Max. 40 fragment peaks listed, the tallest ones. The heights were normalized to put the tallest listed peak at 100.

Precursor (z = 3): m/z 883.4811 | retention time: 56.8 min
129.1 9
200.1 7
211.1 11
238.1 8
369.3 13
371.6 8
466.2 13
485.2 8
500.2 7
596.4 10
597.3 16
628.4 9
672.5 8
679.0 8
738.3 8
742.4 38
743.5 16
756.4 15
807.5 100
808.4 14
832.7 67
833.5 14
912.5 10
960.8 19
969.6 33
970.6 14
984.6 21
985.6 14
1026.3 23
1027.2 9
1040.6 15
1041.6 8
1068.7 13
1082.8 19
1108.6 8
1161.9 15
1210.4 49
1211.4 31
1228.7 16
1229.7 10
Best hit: (carb)-SVPSALMKQPPIQSTAGAVPVRNEK
Confidence: 0.65
Alternatives: something else (0.35)
Observed mass: 2647.421 Da
Peak identities: 129.1 -> y1-H2O | 371.6 -> y6^2 | 628.4 -> y5-NH3 | 679.0 -> y13^2 | 742.4 -> y6 | 743.5 -> y6 13C | 807.5 -> y23^3 | 832.7 -> y16^2 | 912.5 -> y8 | 960.8 -> y18^2 | 969.6 -> y9 | 970.6 -> y9 13C | 1026.3 -> y19^2 | 1040.6 -> y10 | 1041.6 -> y10 13C | 1082.8 -> y20^2 | 1161.9 -> y22^2 | 1210.4 -> y23^2 | 1228.7 -> y12 | 1229.7 -> y12 13C

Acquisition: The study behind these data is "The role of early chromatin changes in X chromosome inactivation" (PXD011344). The sample was prepared from Mus musculus. Experimental condition: strain: TX1072 female embryonic stem cell line or derived clone; material: embryonic stem cell nuclear extract; extract: anti-FLAG immunoprecipitation, on-bead digest. Peptides were produced with trypsin as the protease. Instrument and fragmentation method: Orbitrap Fusion, HCD. Fragment m/z values are accurate only to about 0.5.